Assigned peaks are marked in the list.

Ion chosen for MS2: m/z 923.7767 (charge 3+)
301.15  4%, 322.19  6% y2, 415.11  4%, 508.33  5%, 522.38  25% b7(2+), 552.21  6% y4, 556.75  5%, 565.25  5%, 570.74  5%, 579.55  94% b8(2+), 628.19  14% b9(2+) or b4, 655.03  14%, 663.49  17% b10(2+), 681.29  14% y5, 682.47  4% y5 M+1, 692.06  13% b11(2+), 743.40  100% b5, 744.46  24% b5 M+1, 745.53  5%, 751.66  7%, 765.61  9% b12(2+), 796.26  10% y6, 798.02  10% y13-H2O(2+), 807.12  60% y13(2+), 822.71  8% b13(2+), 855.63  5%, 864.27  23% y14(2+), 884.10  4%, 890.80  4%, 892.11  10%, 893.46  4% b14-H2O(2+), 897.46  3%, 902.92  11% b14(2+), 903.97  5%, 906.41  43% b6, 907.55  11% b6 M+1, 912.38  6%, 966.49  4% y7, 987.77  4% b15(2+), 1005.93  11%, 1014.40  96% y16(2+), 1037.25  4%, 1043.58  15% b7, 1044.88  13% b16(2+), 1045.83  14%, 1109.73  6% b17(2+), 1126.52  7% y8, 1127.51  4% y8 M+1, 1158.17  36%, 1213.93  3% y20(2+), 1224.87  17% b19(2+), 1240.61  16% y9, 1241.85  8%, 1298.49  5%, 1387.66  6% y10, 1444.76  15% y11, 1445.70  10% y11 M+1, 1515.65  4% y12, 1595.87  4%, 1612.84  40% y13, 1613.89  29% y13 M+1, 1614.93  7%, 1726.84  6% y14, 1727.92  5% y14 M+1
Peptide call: [TMT6plex]-LTALDYHNPAGFNC[Carbamidomethyl]K[Acetyl]DETEFR 99%
Calculated monoisotopic mass: 2768.3067 Da; Precursor mass error: +0.6 ppm; Explained intensity: 82%; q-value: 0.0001; Protein: RNA transcription, translation and transport factor protein (RTRAF, Q9Y224); Neutral mass: 2768.308 Da; Order not fixed by the main ion series: T2-D5, T18-E19, F20-R21

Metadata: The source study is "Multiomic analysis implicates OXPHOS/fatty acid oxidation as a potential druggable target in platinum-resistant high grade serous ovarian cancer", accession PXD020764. Sample: Homo sapiens. Paired high grade serous ovarian cancer cell lines taken from three patients before and after acquiring platinum resistance were treated with carboplatin (8 and 24 hours) or vehicle, in biological triplicate, and profiled by multiomics to find pathways linked to resistance. These runs are the acetylome of the cell lines, multiplexed as six TMT-10plex groups, each with a pooled bridge channel. Sample details: material: cells; health: high grade serous ovarian cancer; extract: acetyl-lysine peptide enrichment (acetylome); multiplexed conditions: cell line pairs (platinum-sensitive and resistant), carboplatin 8 h, 24 h or vehicle, plus bridge channel. Peptides were produced with trypsin as the protease. MS/MS on Orbitrap Fusion, fragmentation by CID. Low-resolution MS/MS; allow 0.5 m/z on fragment masses.